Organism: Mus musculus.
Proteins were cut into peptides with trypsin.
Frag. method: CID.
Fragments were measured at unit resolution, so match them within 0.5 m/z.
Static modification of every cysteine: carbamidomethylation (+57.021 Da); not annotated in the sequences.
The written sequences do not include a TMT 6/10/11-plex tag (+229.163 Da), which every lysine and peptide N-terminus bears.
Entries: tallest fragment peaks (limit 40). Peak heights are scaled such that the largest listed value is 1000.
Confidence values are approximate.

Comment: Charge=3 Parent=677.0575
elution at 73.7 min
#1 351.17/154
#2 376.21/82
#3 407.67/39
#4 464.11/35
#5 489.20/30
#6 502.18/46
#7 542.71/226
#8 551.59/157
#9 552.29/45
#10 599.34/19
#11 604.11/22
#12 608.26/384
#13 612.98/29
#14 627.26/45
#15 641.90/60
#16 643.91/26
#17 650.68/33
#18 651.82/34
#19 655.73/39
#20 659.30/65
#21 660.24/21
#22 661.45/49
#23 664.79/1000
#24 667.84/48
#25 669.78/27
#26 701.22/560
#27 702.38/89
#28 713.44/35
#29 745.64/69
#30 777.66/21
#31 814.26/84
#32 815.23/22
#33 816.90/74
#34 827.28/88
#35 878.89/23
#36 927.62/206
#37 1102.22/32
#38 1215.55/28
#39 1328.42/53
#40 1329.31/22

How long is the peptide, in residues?
The peptide is 14 residues long.

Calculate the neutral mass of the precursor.
In daltons, 2028.151, from (m/z − 1.00728) × 3.

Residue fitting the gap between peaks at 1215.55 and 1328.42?
Delta = 112.87; match: leucine or isoleucine (L/I) (residue mass 113.08).

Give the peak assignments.
y4++ 351.17, y1 376.21, y5++ 407.67, y6++ 464.11, y2 489.20, b7++ 502.18, b8-H2O++ 542.71, b8++ 551.59, y3 604.11, b9++ 608.26, b10-H2O++ 655.73, b4 659.30, b4 13C 660.24, b10++ 664.79, y4 701.22, y4 13C 702.38, b11++ 713.44, y5 814.26, y5 13C 815.23, b13++ 827.28, y6 927.62, b9 1215.55, b10 1328.42, b10 13C 1329.31

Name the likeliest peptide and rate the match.
SENVENTVIIPDIK
Estimated confidence: very strong, 99%
Next best: -